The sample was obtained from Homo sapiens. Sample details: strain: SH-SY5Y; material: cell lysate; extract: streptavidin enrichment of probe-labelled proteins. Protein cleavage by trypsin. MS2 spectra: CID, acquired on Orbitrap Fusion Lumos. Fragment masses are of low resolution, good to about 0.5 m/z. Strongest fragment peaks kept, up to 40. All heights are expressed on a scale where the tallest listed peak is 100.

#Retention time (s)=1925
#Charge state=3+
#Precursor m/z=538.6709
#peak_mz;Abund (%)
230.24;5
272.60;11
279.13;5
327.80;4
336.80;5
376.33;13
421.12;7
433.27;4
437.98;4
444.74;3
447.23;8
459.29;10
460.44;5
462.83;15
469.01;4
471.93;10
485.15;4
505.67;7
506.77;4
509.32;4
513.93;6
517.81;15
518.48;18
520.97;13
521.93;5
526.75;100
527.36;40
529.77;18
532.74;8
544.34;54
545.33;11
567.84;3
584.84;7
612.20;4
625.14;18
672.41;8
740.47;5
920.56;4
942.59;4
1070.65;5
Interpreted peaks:
m/z 376.33: y1
m/z 447.23: y2
m/z 544.34: y3
m/z 272.60: y3(2+)
m/z 672.41: y4
m/z 336.80: y4(2+)
m/z 437.98: y6(2+)
m/z 529.77: y8(2+)
m/z 459.29: b2
m/z 230.24: b2(2+)
m/z 740.47: b5
m/z 942.59: b7
m/z 471.93: b7(2+)
m/z 1070.65: b8
m/z 584.84: b9(2+)
m/z 520.97: y8-H2O(2+)
m/z 462.83: b7-H2O(2+)
m/z 526.75: b8-H2O(2+)
m/z 532.74: precursor-H2O(3+)
m/z 545.33: y3 isotope
Leading candidate: TK[TMT6plex]PLATTQPAK[TMT6plex] (99%)
Formula: C67[13C]8H130N16[15N]2O20; Mass error: -0.6 ppm; Bonds covered: 7 of 10; Protein's organism: Homo sapiens